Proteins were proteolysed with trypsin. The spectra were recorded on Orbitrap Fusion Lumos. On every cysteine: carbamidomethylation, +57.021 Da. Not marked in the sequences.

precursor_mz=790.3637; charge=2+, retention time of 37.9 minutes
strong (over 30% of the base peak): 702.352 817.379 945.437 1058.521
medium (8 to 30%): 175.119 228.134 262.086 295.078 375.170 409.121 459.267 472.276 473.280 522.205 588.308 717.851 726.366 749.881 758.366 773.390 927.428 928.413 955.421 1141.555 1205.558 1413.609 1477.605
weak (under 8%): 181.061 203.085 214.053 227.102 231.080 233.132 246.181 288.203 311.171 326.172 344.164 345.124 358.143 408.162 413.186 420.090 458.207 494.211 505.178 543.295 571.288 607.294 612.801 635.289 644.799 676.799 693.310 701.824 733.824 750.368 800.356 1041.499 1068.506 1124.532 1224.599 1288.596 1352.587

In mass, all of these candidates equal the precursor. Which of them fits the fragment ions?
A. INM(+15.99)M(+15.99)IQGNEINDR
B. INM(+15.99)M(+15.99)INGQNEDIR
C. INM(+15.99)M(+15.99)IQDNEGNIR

Final answer: C, INM(+15.99)M(+15.99)IQDNEGNIR.

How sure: 99%
Peak labels: 175.119 = y1 | 228.134 = b2 | 262.086 = int NM(+15.99) | 288.203 = y2 | 295.078 = int M(+15.99)M(+15.99) | 311.171 = b3-CH4SO | 358.143 = b3-NH3 | 375.170 = b3 | 408.162 = int M(+15.99)M(+15.99)I | 409.121 = int NM(+15.99)M(+15.99) | 458.207 = b4-CH4SO | 459.267 = y4 | 494.211 = a4 | 505.178 = b4-NH3 | 522.205 = b4 | 571.288 = y5-NH3 | 588.308 = y5 | 607.294 = a5 | 635.289 = b5 | 644.799 = y11-CH4SO^2 | 676.799 = y11^2 | 701.824 = y12-CH4SO^2 | 702.352 = y6 | 733.824 = y12^2 | 758.366 = precursor-CH4SO^2 | 800.356 = y7-NH3 | 817.379 = y7 | 927.428 = y8-H2O | 928.413 = y8-NH3 | 945.437 = y8 | 1041.499 = y9-NH3 | 1058.521 = y9 | 1141.555 = y10-CH4SO | 1205.558 = y10 | 1288.596 = y11-CH4SO | 1352.587 = y11